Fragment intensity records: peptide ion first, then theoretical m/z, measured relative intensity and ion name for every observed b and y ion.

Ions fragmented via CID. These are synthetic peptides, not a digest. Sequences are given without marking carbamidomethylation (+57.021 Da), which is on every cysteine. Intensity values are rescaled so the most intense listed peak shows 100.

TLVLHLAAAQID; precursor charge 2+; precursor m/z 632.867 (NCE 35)
215.139	3	b2
247.129	16	y2
314.207	2	b3
375.187	18	y3
410.258	1	b8^2+
427.292	2	b4
446.225	18	y4
509.806	60	b10^2+
517.262	18	y5
525.801	4	y10^2+
564.350	3	b5
566.348	100	b11^2+
582.343	1	y11^2+
588.299	6	y6
677.434	5	b6
701.383	1	y7
748.472	25	b7
819.509	32	b8
838.442	3	y8
890.546	57	b9
951.526	5	y9
1018.604	72	b10
1050.594	6	y10

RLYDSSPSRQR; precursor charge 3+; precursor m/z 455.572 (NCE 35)
175.119	3	y1
303.178	1	y2
322.185	3	y5^2+
365.701	1	y6^2+
409.217	100	y7^2+
433.256	2	b3
531.770	5	b9^2+
548.283	40	b4
595.799	2	b10^2+
604.805	8	y10^2+
635.315	2	b5
643.363	1	y5
722.347	2	b6

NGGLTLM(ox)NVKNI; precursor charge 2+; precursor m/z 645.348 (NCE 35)
229.093	20	b3
246.145	17	y2
342.177	14	b4
374.240	34	y3
443.225	8	b5
473.308	5	y4
474.763	3	y8^2+
522.779	10	b10^2+
531.305	3	y9^2+
556.309	7	b6
559.816	3	y10^2+
579.800	100	b11^2+
587.351	17	y5
588.326	25	y11^2+
703.344	7	b7
734.387	12	y6
817.387	7	b8
847.471	12	y7
916.456	32	b9
948.518	25	y8
1044.551	27	b10
1061.602	3	y9

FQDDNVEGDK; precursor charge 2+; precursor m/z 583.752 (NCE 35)
262.140	6	y2
276.134	29	b2
319.161	12	y3
391.161	8	b3
446.188	9	y8^2+
448.204	14	y4
506.188	9	b4
547.272	9	y5
620.231	1	b5
661.315	10	y6
719.299	5	b6
776.342	16	y7
848.342	3	b7
891.369	100	y8
905.364	2	b8
1019.428	6	y9
1020.391	7	b9

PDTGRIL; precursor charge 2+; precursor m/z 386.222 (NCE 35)
132.102	6	y1
213.087	37	b2
229.658	10	y4^2+
264.132	4	b5^2+
314.135	12	b3
320.674	20	b6^2+
371.156	8	b4
458.309	20	y4
559.356	100	y5
640.341	6	b6
674.383	41	y6